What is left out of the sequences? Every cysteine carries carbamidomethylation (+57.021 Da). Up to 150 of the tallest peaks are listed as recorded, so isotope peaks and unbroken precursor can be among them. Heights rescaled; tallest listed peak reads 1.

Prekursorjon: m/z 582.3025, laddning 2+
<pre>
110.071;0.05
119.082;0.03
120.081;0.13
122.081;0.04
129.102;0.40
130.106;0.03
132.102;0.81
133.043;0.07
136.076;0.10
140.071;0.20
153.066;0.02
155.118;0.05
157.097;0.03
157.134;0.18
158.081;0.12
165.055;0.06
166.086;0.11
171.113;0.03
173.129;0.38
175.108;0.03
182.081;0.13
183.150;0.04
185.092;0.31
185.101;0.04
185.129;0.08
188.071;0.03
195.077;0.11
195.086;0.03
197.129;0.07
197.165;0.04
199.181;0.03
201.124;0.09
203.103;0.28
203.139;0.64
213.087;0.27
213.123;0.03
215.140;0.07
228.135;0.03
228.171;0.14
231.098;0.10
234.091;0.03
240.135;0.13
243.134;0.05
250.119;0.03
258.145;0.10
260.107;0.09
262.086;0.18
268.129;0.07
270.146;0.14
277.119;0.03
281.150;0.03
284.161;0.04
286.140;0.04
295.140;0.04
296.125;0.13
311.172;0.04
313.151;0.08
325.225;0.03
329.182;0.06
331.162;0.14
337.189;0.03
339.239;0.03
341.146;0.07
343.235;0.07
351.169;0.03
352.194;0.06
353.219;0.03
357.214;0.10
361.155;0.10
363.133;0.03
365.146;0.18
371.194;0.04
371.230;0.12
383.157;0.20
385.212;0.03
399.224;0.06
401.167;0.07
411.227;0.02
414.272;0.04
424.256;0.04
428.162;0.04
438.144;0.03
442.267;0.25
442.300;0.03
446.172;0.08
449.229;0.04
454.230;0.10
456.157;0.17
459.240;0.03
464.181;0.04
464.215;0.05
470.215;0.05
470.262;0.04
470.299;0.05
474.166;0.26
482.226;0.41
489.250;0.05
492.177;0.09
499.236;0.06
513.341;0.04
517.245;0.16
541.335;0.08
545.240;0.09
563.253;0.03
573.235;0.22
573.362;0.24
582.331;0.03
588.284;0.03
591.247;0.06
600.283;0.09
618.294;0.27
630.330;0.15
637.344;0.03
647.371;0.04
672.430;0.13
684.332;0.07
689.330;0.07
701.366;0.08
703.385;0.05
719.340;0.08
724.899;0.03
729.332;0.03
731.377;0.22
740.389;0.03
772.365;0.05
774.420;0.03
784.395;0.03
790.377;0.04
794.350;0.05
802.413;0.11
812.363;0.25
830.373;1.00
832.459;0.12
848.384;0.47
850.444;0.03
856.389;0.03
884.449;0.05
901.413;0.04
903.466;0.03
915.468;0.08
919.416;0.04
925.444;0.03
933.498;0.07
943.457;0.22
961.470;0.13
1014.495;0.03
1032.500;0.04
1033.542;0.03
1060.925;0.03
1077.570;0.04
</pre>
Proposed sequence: ETTCVKEIAL
Chance of being right: 0.99
Other candidates: n/a
Modifications: only the fixed ones; Chemical formula: C49H86N12O18S; Calculated mass: 1162.5904 Da; Cleavages seen: 8 of 9; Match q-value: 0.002; Protein match: Adenosine kinase (adk-1, Q93934); Residues: 235-244; Protein's organism: Caenorhabditis elegans; Observed mass: 1162.590 Da; Stretches of unproven order: E1-T2
Annotation: {"132.10": "y1", "133.04": "C(cam) immonium", "185.13": "y2-H2O", "203.10": "a2", "203.14": "y2", "213.09": "b2-H2O", "231.10": "b2", "351.17": "b6-H2O++", "353.22": "KEI-H2O internal", "357.21": "VKE internal", "361.16": "TCV internal", "363.13": "TTC internal", "371.23": "KEI internal", "442.27": "KEIA internal", "464.18": "a4", "470.30": "VKEI internal", "474.17": "b4-H2O", "489.25": "TCVK internal", "492.18": "b4", "517.25": "CVKE internal", "563.25": "a5", "573.24": "b5-H2O", "573.36": "y5", "591.25": "b5", "672.43": "y6", "719.34": "b6", "830.37": "b7-H2O", "832.46": "y7", "848.38": "b7", "943.46": "b8-H2O", "961.47": "b8", "1014.50": "b9-H2O", "1032.50": "b9"}

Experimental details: The sample material stems from Caenorhabditis elegans. The sample: strain: syp-4::ha(ie29); gfp::cosa-1(meIs8); genotype: HA-tagged SYP-4, GFP-tagged COSA-1; material: meiotic nuclei from germline; time: young adult (48 hours after L1); medium: peptone-enriched nematode growth medium with E. coli OP50; treatment: bait: anti-HA antibody (SYP-4::HA); extract: anti-HA immunoprecipitation, in-gel digestion. Proteins were subjected to digestion with chymotrypsin.